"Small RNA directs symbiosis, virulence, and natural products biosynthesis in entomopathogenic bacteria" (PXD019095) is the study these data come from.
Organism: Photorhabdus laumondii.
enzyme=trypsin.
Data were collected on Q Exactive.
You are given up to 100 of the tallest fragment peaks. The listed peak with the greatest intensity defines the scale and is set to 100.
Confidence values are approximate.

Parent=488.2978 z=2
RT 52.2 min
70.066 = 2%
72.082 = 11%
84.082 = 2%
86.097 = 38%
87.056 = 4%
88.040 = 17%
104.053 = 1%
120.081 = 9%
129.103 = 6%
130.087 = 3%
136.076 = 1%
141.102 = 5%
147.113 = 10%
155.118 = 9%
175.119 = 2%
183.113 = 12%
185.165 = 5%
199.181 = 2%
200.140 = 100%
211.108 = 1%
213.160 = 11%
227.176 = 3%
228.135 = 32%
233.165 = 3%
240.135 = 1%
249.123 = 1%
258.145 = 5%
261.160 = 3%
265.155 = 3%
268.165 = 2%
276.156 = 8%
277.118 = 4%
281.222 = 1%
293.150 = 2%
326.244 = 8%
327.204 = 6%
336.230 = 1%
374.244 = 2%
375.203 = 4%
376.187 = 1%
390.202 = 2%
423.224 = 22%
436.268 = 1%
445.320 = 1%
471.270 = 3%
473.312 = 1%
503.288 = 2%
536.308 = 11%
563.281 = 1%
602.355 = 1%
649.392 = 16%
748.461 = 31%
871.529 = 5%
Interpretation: NIVLIFEK
Confidence: near certain, 99%
Elemental formula: C47H78N10O12; Calculated mass: 974.5801 Da; Source protein: Ornithine carbamoyltransferase (argI, Q7MZ18); Precursor neutral mass: 974.581 Da
Fragment assignments:
Imm-V: 72.082
Imm-K-NH3: 84.082
Imm-L/I: 86.097
a1+: 87.056
Imm-F: 120.081
y1-H2O+: 129.103
y1-NH3+: 130.087
y1+: 147.113
int. IV-CO: 185.165
int. LI-CO: 199.181
a2+: 200.140
b2-NH3+: 211.108
int. IV: 213.160
int. LI: 227.176
b2+: 228.135
int. IF-CO: 233.165
int. FE-CO: 249.123
y2-H2O+: 258.145
int. IF: 261.160
y2+: 276.156
int. FE: 277.118
int. IVL: 326.244
b3+: 327.204
int. LIF: 374.244
int. IFE: 390.202
y3+: 423.224
int. VLIF: 473.312
int. LIFE: 503.288
y4+: 536.308
y5+: 649.392
y6+: 748.461